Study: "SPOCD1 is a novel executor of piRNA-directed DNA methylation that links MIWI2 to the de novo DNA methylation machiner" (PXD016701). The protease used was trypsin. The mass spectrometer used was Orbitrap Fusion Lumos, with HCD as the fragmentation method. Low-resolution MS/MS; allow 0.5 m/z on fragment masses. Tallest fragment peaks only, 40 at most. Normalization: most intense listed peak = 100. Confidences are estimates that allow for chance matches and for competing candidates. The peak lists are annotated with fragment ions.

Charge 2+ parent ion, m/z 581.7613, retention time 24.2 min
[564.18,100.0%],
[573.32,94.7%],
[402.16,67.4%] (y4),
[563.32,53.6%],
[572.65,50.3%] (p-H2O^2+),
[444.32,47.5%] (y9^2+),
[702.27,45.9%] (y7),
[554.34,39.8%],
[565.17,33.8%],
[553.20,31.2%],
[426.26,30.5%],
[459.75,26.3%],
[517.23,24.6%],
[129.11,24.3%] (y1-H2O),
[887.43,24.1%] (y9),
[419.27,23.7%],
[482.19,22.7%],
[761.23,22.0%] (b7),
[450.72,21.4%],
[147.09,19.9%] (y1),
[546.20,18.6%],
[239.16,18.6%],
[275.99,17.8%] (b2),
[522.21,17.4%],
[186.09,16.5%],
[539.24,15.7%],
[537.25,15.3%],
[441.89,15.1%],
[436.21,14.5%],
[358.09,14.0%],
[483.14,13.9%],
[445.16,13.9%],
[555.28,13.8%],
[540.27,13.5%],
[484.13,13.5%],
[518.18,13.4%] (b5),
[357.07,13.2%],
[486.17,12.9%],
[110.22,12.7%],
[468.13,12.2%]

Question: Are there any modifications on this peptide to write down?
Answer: Yes, record carbamidomethylation on C1.

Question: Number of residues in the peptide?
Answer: Number of residues: 11.

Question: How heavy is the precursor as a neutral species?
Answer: 1161.508 Da, where the mass equals 2 times (m/z − 1.00728).

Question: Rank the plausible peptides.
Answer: C(cam)DGKGNEPGTK 0.99

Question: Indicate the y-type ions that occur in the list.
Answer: y1, y4, y7 and y9.